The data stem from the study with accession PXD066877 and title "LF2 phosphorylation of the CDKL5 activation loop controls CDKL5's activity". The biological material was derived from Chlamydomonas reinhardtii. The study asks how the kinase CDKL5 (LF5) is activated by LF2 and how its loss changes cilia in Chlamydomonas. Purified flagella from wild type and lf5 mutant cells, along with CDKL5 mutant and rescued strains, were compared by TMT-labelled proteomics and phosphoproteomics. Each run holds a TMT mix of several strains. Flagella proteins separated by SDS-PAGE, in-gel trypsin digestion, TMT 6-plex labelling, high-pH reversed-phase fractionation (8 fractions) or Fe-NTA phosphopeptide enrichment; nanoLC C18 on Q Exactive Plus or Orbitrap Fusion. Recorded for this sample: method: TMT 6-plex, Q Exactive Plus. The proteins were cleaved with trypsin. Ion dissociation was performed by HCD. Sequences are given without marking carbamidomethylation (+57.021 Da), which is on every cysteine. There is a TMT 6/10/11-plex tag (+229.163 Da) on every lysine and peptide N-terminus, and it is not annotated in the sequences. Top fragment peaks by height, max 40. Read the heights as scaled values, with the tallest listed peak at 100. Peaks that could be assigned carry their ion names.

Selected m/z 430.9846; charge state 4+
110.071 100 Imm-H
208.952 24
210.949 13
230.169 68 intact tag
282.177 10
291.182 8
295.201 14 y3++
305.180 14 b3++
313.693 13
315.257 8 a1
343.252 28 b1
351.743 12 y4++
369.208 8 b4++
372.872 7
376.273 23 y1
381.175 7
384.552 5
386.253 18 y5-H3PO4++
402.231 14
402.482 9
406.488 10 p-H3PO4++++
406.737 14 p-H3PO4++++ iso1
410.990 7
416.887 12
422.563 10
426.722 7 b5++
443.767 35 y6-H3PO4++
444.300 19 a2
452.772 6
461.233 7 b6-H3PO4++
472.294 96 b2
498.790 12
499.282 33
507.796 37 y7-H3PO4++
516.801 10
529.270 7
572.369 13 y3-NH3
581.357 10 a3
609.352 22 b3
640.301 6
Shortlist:
  LEHQDS(ph)LGRK - almost certain
Chemical formula: C65[13C]8H124N19[15N]2O24P; Error: +1.1 ppm; Intensity explained: 73%; Cleavages seen: 8 of 9; Protein match: Uncharacterized protein (CHLRE_16g680342v5, A0A2K3CVY4); Species: Chlamydomonas reinhardtii; Precursor neutral mass: 1719.909 Da